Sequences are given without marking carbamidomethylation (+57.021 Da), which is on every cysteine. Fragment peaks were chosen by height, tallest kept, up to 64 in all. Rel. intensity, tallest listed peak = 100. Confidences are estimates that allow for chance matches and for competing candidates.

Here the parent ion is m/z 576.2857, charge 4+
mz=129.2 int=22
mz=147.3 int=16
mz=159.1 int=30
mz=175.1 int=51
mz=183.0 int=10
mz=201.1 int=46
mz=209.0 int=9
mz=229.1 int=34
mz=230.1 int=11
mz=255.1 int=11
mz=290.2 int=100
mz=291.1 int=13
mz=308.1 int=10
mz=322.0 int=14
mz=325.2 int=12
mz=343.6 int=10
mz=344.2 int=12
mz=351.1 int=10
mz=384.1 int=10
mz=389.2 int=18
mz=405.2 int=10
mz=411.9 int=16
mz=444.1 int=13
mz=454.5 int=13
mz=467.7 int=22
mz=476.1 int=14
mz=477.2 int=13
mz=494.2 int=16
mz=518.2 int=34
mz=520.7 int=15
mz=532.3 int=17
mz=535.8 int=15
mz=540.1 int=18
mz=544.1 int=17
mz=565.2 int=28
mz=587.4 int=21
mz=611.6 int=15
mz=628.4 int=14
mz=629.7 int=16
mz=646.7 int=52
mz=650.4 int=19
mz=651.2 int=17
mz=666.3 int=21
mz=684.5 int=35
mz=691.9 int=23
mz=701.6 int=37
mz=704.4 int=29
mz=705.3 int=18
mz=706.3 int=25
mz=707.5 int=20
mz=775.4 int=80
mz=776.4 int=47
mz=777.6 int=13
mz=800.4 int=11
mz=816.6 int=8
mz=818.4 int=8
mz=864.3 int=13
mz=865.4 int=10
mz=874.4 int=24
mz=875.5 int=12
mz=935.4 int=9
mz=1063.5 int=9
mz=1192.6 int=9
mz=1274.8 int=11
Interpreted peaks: 175.1 (y1 +R) | 290.2 (y2 +D) | 405.2 (y3 +D) | 518.2 (y4 +L) | 704.4 (y5 +W) | 775.4 (y6 +A) | 874.4 (y7 +V) | 684.5 (y12^2) | 229.1 (b2 +VE) | 344.2 (b3 +D) | 411.9 (b7^2) | 935.4 (b8 +I) | 646.7 (b12^2) | 201.1 (a2) | 800.4 (b15^2 or y14-H2O^2) | 159.1 (imm W) | 776.4 (y6 13C) | 875.5 (y7 13C)
Interpretation: VEDKNVHIGPSDHVAWLDDR
How sure: confident
Also possible: n/a
Theoretical neutral mass: 2301.1138 Da
Mass error: -0.0 ppm
Explained intensity: 47%
Cleavages seen: 12 of 19
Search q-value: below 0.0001
Source protein: Inositol-3-phosphate synthase (ino1, A0R7G6)
Protein positions: 260-279
Neutral mass: 2301.114 Da
Stretches of unproven order: V1-E2, K4-H7, G9-D12

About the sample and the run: Organism(s): Mycolicibacterium smegmatis. Sample conditions: material: whole cells; medium: Middlebrook 7H9; time: mid-exponential phase (OD600 0.8); genotype: wild type. The enzyme used for digestion was trypsin. Note that the instrument was Orbitrap Fusion. The fragment scans are low resolution (about ±0.5 m/z).